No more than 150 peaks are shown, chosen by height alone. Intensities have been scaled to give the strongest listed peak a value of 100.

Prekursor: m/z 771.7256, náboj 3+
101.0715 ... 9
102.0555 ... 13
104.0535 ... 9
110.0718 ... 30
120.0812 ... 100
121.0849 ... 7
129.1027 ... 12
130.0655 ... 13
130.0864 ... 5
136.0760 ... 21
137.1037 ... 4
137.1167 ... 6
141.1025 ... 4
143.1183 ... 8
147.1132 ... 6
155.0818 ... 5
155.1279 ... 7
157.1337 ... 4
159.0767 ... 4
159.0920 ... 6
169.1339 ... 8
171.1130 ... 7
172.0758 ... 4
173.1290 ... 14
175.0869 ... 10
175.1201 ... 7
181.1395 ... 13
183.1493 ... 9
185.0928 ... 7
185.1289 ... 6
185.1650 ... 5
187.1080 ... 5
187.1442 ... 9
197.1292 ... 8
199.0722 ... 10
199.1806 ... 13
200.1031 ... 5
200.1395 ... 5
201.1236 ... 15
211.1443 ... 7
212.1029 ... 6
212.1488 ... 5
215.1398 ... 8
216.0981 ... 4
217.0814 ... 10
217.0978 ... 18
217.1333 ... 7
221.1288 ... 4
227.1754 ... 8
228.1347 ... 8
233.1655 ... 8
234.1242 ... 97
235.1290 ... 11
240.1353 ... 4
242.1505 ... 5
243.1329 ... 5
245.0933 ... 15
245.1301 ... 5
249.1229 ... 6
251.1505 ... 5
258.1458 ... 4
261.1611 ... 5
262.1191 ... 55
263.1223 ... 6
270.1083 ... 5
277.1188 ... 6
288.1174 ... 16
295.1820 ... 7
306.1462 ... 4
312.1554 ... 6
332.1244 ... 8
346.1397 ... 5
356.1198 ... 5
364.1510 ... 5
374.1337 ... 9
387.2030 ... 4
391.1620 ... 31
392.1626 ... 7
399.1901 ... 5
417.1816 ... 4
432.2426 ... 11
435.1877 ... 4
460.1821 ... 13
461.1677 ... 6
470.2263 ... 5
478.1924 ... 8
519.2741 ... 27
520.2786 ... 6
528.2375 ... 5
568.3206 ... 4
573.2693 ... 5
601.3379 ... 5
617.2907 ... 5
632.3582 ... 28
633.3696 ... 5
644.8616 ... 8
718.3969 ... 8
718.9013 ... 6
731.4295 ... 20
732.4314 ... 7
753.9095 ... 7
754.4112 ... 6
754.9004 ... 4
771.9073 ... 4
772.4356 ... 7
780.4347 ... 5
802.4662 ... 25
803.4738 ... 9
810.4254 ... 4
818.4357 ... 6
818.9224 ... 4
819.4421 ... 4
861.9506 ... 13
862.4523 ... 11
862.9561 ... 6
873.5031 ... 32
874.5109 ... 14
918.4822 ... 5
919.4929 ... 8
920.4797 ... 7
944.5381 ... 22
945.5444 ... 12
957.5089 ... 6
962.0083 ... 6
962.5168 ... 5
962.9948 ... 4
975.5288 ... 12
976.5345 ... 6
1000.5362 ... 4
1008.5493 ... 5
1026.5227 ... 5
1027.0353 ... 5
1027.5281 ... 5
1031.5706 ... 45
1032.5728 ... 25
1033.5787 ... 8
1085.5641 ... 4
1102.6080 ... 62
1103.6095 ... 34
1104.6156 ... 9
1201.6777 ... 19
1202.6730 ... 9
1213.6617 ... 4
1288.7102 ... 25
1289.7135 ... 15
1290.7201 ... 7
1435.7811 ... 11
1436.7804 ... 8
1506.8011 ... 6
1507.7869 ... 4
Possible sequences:
#1 NFESLSEAFSVASAAAVLSHNR(+6) - almost certain
Mods: a heavy SILAC label on R22
Monoisotopic mass: 2312.1493 Da
Bonds covered: 20 of 21
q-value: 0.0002
Protein's organism: Homo sapiens
Measured neutral mass: 2312.155 Da
Residues the ladder does not order: N1-F2
Fragment assignments: 102.0555 (imm E), 110.0718 (imm H), 120.0812 (imm F), 121.0849 (imm F iso1), 143.1183 (internal VA-CO), 159.0767 (internal AS), 171.1130 (internal VA), 173.1290 (internal SL-CO), 181.1395 (y_1), 187.1080 (internal SV), 199.0722 (internal ES-H2O), 201.1236 (internal SL), 217.0814 (internal ES), 234.1242 (a_2), 235.1290 (a_2 iso1), 240.1353 (internal SVA-H2O), 242.1505 (internal AAV), 245.0933 (b_2-NH3), 249.1229 (internal FE-CO), 258.1458 (internal SVA), 262.1191 (b_2), 263.1223 (b_2 iso1), 270.1083 (internal SEA-H2O), 277.1188 (internal FE), 288.1174 (internal SEA), 295.1820 (y_2), 306.1462 (internal AFS), 346.1397 (internal FES-H2O), 364.1510 (internal FES), 374.1337 (b_3-NH3), 391.1620 (b_3), 392.1626 (b_3 iso1), 432.2426 (y_3), 435.1877 (internal SEAF), 460.1821 (b_4-H2O), 461.1677 (b_4-NH3), 478.1924 (b_4), 519.2741 (y_4), 520.2786 (y_4 iso1), 573.2693 (b_5-H2O), 601.3379 (y_12++), 632.3582 (y_5), 644.8616 (y_13++), 718.3969 (y_14++), 718.9013 (y_14++ iso1), 731.4295 (y_6), 732.4314 (y_6 iso1), 753.9095 (y_15++), 754.4112 (y_15++ iso1), 802.4662 (y_7), 803.4738 (y_7 iso1), 818.4357 (y_16++), 861.9506 (y_17++), 862.4523 (y_17++ iso1), 862.9561 (y_17++ iso2), 873.5031 (y_8), 874.5109 (y_8 iso1), 918.4822 (y_18++), 944.5381 (y_9), 945.5444 (y_9 iso1), 962.0083 (y_19++), 962.5168 (y_19++ iso1), 1026.5227 (y_20++), 1031.5706 (y_10), 1032.5728 (y_10 iso1), 1033.5787 (y_10 iso2), 1102.6080 (y_11), 1103.6095 (y_11 iso1), 1104.6156 (y_11 iso2), 1201.6777 (y_12), 1202.6730 (y_12 iso1), 1288.7102 (y_13), 1289.7135 (y_13 iso1), 1290.7201 (y_13 iso2), 1435.7811 (y_14), 1436.7804 (y_14 iso1), 1506.8011 (y_15)

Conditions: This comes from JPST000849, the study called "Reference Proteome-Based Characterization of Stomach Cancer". Sample origin: Homo sapiens. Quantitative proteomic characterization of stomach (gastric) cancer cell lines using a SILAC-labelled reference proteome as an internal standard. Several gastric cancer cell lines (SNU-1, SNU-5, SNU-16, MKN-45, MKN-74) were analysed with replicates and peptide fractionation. Peptides were generated by digestion with trypsin. Instrument and fragmentation method: Q Exactive, HCD.